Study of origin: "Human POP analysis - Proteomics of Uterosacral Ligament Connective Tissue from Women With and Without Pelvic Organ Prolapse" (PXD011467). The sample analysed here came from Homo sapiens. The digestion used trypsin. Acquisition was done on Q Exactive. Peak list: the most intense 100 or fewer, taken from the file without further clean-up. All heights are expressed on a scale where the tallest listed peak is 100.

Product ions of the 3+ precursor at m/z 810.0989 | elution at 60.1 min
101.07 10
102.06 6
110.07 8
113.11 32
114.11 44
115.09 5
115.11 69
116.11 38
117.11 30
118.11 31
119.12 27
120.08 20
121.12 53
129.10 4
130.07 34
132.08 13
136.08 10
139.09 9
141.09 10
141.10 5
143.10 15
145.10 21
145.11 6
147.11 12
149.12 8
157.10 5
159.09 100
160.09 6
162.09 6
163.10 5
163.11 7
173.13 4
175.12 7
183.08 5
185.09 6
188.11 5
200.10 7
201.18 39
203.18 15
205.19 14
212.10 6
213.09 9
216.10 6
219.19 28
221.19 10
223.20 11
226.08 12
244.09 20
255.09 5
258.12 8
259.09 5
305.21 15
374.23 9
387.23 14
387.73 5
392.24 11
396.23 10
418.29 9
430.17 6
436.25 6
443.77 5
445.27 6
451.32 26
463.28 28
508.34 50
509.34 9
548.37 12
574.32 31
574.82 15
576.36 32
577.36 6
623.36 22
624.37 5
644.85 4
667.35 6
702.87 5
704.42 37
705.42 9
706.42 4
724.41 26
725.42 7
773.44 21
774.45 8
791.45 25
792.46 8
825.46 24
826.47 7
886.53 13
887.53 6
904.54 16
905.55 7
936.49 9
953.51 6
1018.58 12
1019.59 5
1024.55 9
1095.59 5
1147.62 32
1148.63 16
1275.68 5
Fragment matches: y1 +K(itraq8) = 451.32; y2 +G = 508.34; y3 +D = 623.36; y4 +T = 724.41; y5 +T = 825.46; y6 +Q = 953.51; y7 +A = 1024.55; y8 +A = 1095.59; b1 +(itraq8)-S = 392.24; b2 +A = 463.28; b3 +L = 576.36; b4 +Q = 704.42; b5 +S = 791.45; b6 +I = 904.54; b7 +N = 1018.58; b8 +E = 1147.62; y6-NH3 = 936.49; b2-H2O = 445.27; b5-H2O = 773.44; b6-H2O = 886.53; a3 = 548.37; AQ internal = 200.10; QS internal = 216.10; NE-H2O internal = 226.08; NE internal = 244.09; NEW internal = 430.17; imm Q = 101.07; imm E = 102.06; imm W = 159.09; cleaved tag = 305.21; tag reporter = 113.11; tag reporter = 114.11; tag reporter = 115.11; tag reporter = 116.11; tag reporter = 117.11; tag reporter = 118.11; tag reporter = 119.12; tag reporter = 121.12; imm W isotope = 160.09; y2 isotope = 509.34; b3 isotope = 577.36; y3 isotope = 624.37; b4 isotope = 705.42; y4 isotope = 725.42; b5-H2O isotope = 774.45; b5 isotope = 792.46; y5 isotope = 826.47; b6-H2O isotope = 887.53; b6 isotope = 905.55; b7 isotope = 1019.59; b8 isotope = 1148.63
Interpretation: (itraq8)-SALQSINEWAAQTTDGK(itraq8) (99%)
Mods: an iTRAQ 8-plex tag on the N-terminus and an iTRAQ 8-plex tag on K17
Precursor mass error: -4.4 ppm
Explained intensity: 67%
Cleavages seen: 16 of 16
Protein: Serpin H1 (SERPINH1, P50454)
Taxon: Homo sapiens
Order not shown by the fragments: none